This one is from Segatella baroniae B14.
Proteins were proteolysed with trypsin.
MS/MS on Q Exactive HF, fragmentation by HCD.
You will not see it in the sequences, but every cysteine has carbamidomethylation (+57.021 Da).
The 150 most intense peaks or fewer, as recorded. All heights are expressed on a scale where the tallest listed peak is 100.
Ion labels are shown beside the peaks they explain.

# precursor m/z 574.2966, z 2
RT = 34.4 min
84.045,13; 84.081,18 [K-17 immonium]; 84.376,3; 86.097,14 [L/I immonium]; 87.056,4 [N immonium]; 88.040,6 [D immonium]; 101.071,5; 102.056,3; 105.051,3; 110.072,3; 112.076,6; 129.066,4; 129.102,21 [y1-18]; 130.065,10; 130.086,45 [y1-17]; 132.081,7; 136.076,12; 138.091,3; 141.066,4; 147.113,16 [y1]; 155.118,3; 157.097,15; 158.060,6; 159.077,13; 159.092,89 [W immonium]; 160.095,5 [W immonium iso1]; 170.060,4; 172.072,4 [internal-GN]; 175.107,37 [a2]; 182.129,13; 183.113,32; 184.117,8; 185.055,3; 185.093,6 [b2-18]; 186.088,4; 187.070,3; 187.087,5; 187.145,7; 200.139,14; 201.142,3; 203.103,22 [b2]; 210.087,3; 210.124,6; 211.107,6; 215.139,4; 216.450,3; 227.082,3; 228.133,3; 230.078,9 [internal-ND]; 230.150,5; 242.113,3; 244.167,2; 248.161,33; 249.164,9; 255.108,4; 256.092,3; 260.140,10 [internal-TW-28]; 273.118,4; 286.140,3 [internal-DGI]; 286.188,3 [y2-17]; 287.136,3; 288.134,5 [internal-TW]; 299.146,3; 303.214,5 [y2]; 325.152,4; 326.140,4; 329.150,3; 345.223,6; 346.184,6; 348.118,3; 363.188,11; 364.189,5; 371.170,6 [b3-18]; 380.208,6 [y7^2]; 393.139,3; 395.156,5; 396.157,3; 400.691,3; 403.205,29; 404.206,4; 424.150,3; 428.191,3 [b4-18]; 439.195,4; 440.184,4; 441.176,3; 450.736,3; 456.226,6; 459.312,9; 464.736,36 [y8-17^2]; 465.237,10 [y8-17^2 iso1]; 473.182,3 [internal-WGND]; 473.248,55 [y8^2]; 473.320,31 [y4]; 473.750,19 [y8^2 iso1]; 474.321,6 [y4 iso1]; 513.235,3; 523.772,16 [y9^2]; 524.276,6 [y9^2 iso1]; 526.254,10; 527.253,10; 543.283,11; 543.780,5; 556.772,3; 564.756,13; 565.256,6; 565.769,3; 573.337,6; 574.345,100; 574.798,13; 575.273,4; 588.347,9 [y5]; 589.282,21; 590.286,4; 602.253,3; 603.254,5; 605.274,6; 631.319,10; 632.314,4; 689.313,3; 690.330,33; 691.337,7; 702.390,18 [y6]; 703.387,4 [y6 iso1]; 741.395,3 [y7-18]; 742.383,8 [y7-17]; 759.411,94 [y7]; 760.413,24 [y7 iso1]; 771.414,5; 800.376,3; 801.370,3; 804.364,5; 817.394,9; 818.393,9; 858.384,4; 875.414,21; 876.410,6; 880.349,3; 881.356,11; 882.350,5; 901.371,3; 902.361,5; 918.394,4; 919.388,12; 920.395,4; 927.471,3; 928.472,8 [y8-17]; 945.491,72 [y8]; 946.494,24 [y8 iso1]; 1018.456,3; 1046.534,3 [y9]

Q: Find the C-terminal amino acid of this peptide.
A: Lysine, written K.

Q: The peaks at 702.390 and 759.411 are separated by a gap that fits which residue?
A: The step is 57.021; glycine (G) has residue mass 57.021 and matches it.

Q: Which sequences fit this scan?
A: TTWGNDGIRK, 0.99

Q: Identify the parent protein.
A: Uncharacterized protein (PBR_1104, D8E014), residues 96 to 105.

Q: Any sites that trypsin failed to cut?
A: Cleavage did not occur after R9; the total is 1.

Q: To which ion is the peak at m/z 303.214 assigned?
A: Ion y2 is the peak at m/z 303.214: the last 2 residues (RK), charge 1+.